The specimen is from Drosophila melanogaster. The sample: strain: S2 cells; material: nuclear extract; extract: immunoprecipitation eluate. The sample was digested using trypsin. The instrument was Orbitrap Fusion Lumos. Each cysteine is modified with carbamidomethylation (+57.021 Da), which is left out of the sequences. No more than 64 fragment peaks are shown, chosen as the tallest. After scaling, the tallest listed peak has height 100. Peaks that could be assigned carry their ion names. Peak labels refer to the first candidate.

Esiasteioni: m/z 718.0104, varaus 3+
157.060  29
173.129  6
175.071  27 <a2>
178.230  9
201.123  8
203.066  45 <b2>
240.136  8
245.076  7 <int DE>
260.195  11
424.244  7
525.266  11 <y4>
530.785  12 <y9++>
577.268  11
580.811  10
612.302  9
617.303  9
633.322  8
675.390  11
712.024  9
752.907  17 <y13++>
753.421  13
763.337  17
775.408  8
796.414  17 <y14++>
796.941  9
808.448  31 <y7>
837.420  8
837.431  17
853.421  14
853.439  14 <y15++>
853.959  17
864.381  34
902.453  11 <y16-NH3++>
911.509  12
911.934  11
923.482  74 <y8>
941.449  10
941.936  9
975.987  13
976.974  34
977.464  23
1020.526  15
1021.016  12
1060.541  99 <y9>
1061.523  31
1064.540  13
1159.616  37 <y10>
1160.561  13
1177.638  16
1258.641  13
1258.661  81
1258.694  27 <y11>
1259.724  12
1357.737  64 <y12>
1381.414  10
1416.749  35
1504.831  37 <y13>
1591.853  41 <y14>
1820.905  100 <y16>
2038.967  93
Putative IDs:
- SDEDNSFVVVHN[+0.9840]GIITNYK, probability 0.99
Theoretical neutral mass: 2151.0120 Da
Share of listed intensity explained: 48%
Bond coverage: 12 of 18
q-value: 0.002
Protein: glutamine--fructose-6-phosphate transaminase (isomerizing) (Gfat2, Q9VAW3)
Protein positions: 109-127
Organism: Drosophila melanogaster
Neutral mass: 2151.009 Da
Order not shown by the fragments: S1-D2, G13-I15, T16-K19